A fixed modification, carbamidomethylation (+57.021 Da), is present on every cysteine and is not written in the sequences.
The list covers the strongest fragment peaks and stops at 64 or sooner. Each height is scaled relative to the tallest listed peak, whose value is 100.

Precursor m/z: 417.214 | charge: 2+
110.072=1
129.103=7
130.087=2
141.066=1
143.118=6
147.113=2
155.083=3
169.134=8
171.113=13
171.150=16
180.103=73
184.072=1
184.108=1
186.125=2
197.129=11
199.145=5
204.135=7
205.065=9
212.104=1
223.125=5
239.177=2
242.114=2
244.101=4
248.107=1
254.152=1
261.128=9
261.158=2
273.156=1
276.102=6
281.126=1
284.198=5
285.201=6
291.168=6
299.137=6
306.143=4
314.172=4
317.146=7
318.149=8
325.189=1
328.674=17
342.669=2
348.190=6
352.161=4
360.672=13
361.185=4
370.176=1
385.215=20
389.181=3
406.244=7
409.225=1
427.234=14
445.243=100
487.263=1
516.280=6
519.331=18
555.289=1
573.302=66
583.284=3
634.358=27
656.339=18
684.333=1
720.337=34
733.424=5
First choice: IM[Oxidation]GAPGSGK - almost certain, 99%
Modified residues: oxidation on M2; Molecular formula: C34H60N10O12S; Calculated mass: 832.4113 Da; Protein's organism: Homo sapiens; Neutral mass: 832.413 Da
Assignments:
ion	m/z
y(1)-H2O	129.103
y(1)-NH3	130.087
y(1)	147.113
int PG	155.083
y(2)-H2O	186.125
b(2)-CH4SO	197.129
y(2)	204.135
int M[Oxidation]G	205.065
y(5)²⁺	223.125
int PGS	242.114
b(3)-CH4SO	254.152
b(2)	261.128
y(3)-H2O	273.156
int M[Oxidation]GA	276.102
y(3)	291.168
int PGSG	299.137
b(3)	318.149
b(4)-CH4SO	325.189
y(8)-CH4SO²⁺	328.674
y(4)	348.190
y(8)-NH3²⁺	352.161
y(8)²⁺	360.672
precursor-CH4SO²⁺	385.215
y(5)-H2O	427.234
y(5)	445.243
y(6)	516.280
y(7)-H2O	555.289
y(7)	573.302
y(8)-CH4SO	656.339
y(8)	720.337

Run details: This sample is of Homo sapiens origin. The data were collected using HCD fragmentation.